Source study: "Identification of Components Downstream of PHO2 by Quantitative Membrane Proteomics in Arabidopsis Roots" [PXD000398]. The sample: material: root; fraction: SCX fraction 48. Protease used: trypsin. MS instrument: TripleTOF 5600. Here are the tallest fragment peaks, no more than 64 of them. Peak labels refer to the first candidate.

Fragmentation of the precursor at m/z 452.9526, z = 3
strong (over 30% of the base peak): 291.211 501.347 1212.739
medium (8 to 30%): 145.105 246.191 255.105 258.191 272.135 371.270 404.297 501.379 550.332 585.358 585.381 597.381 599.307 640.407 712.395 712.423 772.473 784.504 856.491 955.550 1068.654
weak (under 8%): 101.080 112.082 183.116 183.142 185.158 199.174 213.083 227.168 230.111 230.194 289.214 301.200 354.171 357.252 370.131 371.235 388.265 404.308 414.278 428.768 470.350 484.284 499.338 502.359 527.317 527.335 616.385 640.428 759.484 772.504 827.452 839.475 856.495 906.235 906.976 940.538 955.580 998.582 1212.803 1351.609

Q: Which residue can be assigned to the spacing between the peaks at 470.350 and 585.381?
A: Delta = 115.031; match: aspartate (D) (residue mass 115.027).

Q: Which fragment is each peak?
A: {"291.211": "y1", "404.297": "y2", "501.347": "y3", "616.385": "y4", "772.473": "y5", "550.332": "y8++", "258.191": "b1", "371.270": "b2", "470.350": "b3", "585.381": "b4", "371.235": "b5++", "856.495": "b6", "839.475": "b6-NH3", "230.194": "a1", "213.083": "DP internal", "272.135": "DR internal", "484.284": "LVDR internal"}

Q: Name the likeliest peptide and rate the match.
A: {"[iTRAQ4plex]-ILVDRDPIK[iTRAQ4plex]": "99%"}

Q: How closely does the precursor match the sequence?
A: The deviation from the calculated m/z of 452.9533 is -1.5 ppm.

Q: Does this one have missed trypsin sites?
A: 1; cleavage was missed after R5.

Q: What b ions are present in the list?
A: b1, b2, b3, b4, b5 and b6.

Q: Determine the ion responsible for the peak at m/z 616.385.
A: Ion y4 is the peak at m/z 616.385: the last 4 residues (DPIK), charge 1+.